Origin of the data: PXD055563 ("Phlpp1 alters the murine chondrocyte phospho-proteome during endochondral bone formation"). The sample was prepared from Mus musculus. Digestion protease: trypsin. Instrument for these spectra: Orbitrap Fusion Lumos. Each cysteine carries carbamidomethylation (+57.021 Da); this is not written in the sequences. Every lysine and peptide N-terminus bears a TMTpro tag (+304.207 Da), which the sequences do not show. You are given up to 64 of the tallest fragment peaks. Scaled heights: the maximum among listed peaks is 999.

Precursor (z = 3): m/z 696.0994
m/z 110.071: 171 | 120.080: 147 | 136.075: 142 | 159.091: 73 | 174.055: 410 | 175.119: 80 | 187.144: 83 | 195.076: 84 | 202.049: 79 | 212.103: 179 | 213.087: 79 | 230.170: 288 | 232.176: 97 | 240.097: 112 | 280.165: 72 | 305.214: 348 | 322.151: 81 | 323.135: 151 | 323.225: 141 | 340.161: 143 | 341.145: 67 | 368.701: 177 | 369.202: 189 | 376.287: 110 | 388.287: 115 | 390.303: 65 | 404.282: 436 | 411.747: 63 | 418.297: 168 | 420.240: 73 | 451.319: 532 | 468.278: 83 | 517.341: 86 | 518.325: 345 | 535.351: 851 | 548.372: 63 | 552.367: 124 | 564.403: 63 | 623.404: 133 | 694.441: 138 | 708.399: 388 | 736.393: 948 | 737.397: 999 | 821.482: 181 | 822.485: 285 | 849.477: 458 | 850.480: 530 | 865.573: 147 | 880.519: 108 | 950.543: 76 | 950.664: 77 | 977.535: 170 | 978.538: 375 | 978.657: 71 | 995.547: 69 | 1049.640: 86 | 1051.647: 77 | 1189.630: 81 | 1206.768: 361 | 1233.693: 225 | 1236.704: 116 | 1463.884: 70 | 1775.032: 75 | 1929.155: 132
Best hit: KQILDWAATK, high
Formula: C78[13C]21H163N17[15N]6O24; Mass error: -0.2 ppm; Intensity explained: 19%; Bond coverage: 8 of 9; From protein: Endoglin (Eng, Q63961); Neutral mass: 2085.276 Da; Order not shown by the fragments: K1-Q2
Ions assigned: 451.32: y1, 552.37: y2, 623.40: y3, 694.44: y4, 880.52: y5, 995.55: y6, 865.57: b2, 978.66: b3, 1206.77: b5, 1463.88: b7, 977.54: y6-H2O, 950.66: a3, 159.09: immonium W, 305.21: whole tag